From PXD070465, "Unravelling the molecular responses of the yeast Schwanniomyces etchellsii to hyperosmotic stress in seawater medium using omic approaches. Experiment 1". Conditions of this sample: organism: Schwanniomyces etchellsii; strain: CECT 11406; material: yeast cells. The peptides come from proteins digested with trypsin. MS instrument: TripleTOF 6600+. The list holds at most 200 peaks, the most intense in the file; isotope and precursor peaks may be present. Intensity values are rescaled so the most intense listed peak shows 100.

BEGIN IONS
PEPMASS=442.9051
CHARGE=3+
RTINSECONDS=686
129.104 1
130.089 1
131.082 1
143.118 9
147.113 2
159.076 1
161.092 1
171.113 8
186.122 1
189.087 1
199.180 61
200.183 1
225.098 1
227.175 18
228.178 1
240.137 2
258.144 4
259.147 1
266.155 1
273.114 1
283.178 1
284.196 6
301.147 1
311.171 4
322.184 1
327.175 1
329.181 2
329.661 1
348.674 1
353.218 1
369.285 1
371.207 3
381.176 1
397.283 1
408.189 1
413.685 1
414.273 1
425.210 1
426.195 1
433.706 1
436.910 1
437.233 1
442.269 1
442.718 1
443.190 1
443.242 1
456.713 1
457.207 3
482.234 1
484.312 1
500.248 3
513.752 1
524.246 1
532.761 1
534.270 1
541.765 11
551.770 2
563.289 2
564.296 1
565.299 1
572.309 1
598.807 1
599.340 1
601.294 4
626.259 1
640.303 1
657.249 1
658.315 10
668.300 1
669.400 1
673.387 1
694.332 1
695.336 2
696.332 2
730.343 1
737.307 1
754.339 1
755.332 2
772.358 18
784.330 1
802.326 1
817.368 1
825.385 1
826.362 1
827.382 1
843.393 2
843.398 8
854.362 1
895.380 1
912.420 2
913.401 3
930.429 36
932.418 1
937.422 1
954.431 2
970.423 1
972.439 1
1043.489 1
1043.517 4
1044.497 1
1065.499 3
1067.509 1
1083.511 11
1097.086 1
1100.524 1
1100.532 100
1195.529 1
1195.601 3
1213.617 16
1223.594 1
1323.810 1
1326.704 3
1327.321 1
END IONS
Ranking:
1) LIGLSANGTESHK: near certain
Formula: C56H95N17O20
Bonds covered: 11 of 12
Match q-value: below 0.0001
Identified fragments:
* 130.09 = y1-NH3
* 131.08 = SA-CO internal
* 143.12 = IG-CO internal
* 147.11 = y1
* 159.08 = SA internal
* 171.11 = IG internal
* 199.18 = a2
* 200.18 = a2 isotope
* 225.10 = SH internal
* 227.18 = b2
* 228.18 = b2 isotope
* 258.14 = GLS internal
* 259.15 = GLS internal isotope
* 284.20 = b3
* 301.15 = y5 2+
* 329.18 = GLSA internal
* 329.66 = y6 2+
* 369.29 = a4
* 371.21 = y3
* 397.28 = b4
* 413.69 = y8-NH3 2+
* 437.23 = precursor-NH3 3+
* 456.71 = y9-H2O 2+
* 457.21 = y9-NH3 2+
* 482.23 = y4-H2O
* 484.31 = b5
* 500.25 = y4
* 541.77 = y11-H2O 2+
* 601.29 = y5
* 640.30 = y6-H2O
* 658.32 = y6
* 755.33 = y7-NH3
* 772.36 = y7
* 825.39 = y8-H2O
* 826.36 = y8-NH3
* 843.40 = y8
* 912.42 = y9-H2O
* 913.40 = y9-NH3
* 930.43 = y9
* 1083.51 = y11-NH3
* 1100.53 = y11
* 1195.60 = y12-H2O
* 1213.62 = y12
* 1326.70 = precursor